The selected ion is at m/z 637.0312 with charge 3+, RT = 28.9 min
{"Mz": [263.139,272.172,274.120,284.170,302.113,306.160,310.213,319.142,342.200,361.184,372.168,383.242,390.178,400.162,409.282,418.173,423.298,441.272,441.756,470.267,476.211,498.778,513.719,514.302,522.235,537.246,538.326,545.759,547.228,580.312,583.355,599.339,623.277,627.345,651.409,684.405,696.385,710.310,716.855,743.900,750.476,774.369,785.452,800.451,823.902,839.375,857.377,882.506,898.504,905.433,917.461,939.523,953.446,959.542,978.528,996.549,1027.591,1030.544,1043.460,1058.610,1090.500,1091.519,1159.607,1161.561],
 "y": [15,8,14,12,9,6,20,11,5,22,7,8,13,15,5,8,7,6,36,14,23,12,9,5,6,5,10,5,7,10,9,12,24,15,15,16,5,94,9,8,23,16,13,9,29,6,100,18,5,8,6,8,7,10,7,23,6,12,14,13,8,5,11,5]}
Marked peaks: 284.170 -> y2 | 310.213 -> b3 | 342.200 -> internal IVE | 383.242 -> y3 | 409.282 -> internal PVIV | 423.298 -> b4 | 441.272 -> internal VIVE | 441.756 -> y8^2+ | 470.267 -> y9^2+ | 498.778 -> y10^2+ | 538.326 -> internal PVIVE | 580.312 -> y11^2+ | 583.355 -> y5 | 599.339 -> y17^3+ | 651.409 -> b6 | 684.405 -> y6 | 743.900 -> y14^2+ | 750.476 -> b7 | 785.452 -> y7 | 800.451 -> y15^2+ | 882.506 -> y8 | 898.504 -> y17^2+ | 939.523 -> y9 | 978.528 -> y10-18 | 996.549 -> y10 | 1027.591 -> b10 | 1159.607 -> y11
Best candidate: LPVIVEVYGGPTTTVVHK (confident)
Modifications: none
Elemental formula: C89H145N21O25
Calculated mass: 1908.0720 Da
Intensity explained: 36%
Cleavages seen: 13 of 17
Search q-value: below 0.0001
From protein: Peptidase, S9B (Dipeptidyl peptidase IV) subfamily (MXAN_6038, Q1CZK0)
Protein's organism: Myxococcus xanthus
Observed mass: 1908.072 Da
Order not shown by the fragments: P2-V3, V5-E6, T14-V15, H17-K18

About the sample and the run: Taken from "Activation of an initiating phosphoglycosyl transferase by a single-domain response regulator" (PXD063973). The material is from Myxococcus xanthus DK 1622. The proteins underwent trypsin digestion. Spectra from Orbitrap Exploris 480, fragmentation method HCD.